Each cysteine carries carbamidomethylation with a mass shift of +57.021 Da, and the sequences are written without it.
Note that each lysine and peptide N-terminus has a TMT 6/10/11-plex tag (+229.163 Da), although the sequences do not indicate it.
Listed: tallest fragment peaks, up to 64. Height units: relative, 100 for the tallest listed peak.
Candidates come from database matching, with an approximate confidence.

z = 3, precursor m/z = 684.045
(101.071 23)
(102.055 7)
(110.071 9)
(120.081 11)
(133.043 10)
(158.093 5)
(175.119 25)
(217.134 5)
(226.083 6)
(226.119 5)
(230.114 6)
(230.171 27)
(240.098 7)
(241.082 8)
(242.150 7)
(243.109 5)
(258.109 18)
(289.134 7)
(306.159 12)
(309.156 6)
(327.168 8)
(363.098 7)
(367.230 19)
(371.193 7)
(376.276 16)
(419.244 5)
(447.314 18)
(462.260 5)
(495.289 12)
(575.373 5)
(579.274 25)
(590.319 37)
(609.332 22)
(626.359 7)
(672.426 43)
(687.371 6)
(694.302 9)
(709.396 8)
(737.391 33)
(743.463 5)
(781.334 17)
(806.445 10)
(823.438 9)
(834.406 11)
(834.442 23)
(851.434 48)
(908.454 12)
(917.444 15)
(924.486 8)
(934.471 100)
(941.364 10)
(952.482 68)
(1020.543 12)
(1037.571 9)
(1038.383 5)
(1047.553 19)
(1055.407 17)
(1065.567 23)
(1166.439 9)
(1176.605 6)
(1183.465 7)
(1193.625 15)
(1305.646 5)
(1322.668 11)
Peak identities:
- imm(Q), 101.07
- imm(F), 120.08
- intact tag, 230.17
- y1, 376.28
- y2, 447.31
- b2, 462.26
- y3, 575.37
- b3, 590.32
- y4, 672.43
- b4, 687.37
- y5, 743.46
- a5, 806.45
- b5, 834.44
Best match: MTQPFPTQFAPQAK, probability 0.99
Elemental formula: C89[13C]8H150N20[15N]2O24S
Theoretical neutral mass: 2049.1123 Da
Bonds covered: 9 of 13
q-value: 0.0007
From protein: Isoform 4 of Protein PRRC2C (PRRC2C, Q9Y520-4)
Protein positions: 2720-2733
Taxon: Homo sapiens
Neutral mass: 2049.113 Da

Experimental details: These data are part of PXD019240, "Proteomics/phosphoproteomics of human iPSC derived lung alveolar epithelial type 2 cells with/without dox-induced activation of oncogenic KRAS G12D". The sample was prepared from Homo sapiens. Conditions of this sample: strain: iPSC line with NKX2-1 GFP and SFTPC tdTomato reporters; material: iPSC-derived alveolar epithelial type 2 cells; genotype: doxycycline-inducible KRAS G12D in AAVS1; extract: whole proteome; tmt mix: doxycycline vs vehicle. Proteins were cut into peptides with trypsin. Acquisition was done on Q Exactive HF-X. Processing: isotope clusters collapsed and converted to charge 1; other peaks left as measured.